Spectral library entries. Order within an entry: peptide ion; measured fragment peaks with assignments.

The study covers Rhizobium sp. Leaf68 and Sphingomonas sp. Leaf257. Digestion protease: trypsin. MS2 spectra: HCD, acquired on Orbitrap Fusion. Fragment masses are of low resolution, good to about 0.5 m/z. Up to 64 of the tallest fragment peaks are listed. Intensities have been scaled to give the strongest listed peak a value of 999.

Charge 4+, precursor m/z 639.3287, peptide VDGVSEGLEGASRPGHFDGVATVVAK
129.15	281	y1-18
157.03	100	?
169.12	177	?
175.13	91	?
187.13	234	a2
189.08	96	?
215.12	297	b2
217.10	171	?
218.14	128	?
272.10	455	b3
274.08	290	?
317.15	93	y3
325.18	264	?
343.20	153	?
359.27	125	?
371.17	93	b4
387.12	107	?
416.41	105	y4
459.10	114	?
493.98	249	?
494.93	88	?
508.74	145	?
509.42	141	?
515.42	167	?
555.47	85	?
588.37	93	y6
598.26	99	?
600.36	81	?
604.08	115	?
612.77	83	?
618.52	106	?
630.35	189	?
631.36	223	?
632.58	87	?
649.53	135	y13^2
656.99	345	y20^3
668.09	90	?
693.80	141	?
700.09	170	?
711.23	85	?
726.54	123	y8-18
727.61	102	?
728.98	648	y22^3
740.14	95	?
744.53	150	y8
745.54	94	y8+i
761.95	174	y23^3 or y15-18^2
762.93	101	?
771.05	221	y15^2
780.91	126	?
806.59	131	y16^2
807.69	81	?
819.48	108	?
826.09	114	?
827.28	105	?
835.19	938	y17^2
835.99	203	?
860.49	144	?
899.73	999	y18^2
900.62	168	?
956.24	130	y19^2
984.72	619	y20^2
985.64	109	?
1093.22	128	?
Match confidence: confident

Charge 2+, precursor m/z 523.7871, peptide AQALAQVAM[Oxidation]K
129.09	175	y1-18
147.09	86	y1
157.09	106	?
166.04	134	?
172.14	84	a2
175.08	255	?
183.06	499	b2-17
185.14	112	?
186.10	153	?
199.40	90	?
200.15	999	b2
230.14	212	?
231.12	95	?
246.13	137	?
271.14	562	b3
294.14	140	y2
301.18	103	?
327.24	134	?
336.74	177	?
339.17	97	?
342.34	126	?
344.16	108	?
356.22	84	a4
365.16	258	y3
367.14	101	b4-17
384.21	92	b4
385.26	308	?
400.17	119	?
446.17	135	?
447.20	100	?
455.37	85	b5
464.32	145	y4
471.35	106	?
474.37	141	?
479.30	129	?
483.23	104	?
487.33	181	?
488.34	168	?
506.43	201	?
514.52	92	?
575.28	211	y5-17
592.36	144	y5
599.43	318	?
602.32	268	?
603.37	384	?
604.30	145	?
606.08	82	?
612.31	128	?
613.40	97	?
663.35	534	y6
672.32	390	?
673.32	109	?
676.99	165	?
701.43	102	?
702.42	102	?
711.42	103	?
712.49	223	?
769.34	120	?
776.48	228	y7
782.42	174	?
783.48	452	?
816.43	89	?
847.49	563	y8
848.34	135	y8+i
Match confidence: confident

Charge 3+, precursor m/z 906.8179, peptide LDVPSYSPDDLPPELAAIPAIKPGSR
136.04	31	Imm-Y
166.99	32	?
169.09	40	?
185.08	95	?
229.06	122	b2
324.19	99	?
328.12	93	b3
330.16	68	?
348.09	47	?
413.33	533	y8^2
414.14	47	?
415.12	36	?
416.24	158	y4
417.20	88	?
425.23	32	b4
435.22	99	?
437.29	69	?
441.20	31	?
469.97	78	?
508.32	89	?
512.29	47	b5
544.26	66	?
558.30	42	?
576.26	54	?
579.26	77	?
580.25	39	?
599.78	66	?
647.48	64	?
653.21	58	?
656.43	187	?
657.43	85	y6
663.38	33	?
692.14	226	?
693.34	34	?
706.09	34	?
710.32	46	?
728.42	56	y7
744.19	47	?
759.12	767	y15^2
760.08	123	?
762.41	85	b7
763.36	37	?
791.99	51	?
798.05	301	y23^3
815.60	96	y16^2
825.52	999	y8
826.51	286	y8+i
827.47	48	?
831.02	72	?
857.41	62	?
872.73	73	?
875.42	135	?
876.33	39	?
938.60	46	y9
939.64	39	?
974.43	34	b9
979.20	443	y19^2
980.11	115	?
1009.65	66	y10
1010.61	40	y10+i
1022.71	210	y20^2 or b20-18^2
1023.56	56	?
1080.71	54	y11
1104.42	33	?
Match confidence: confident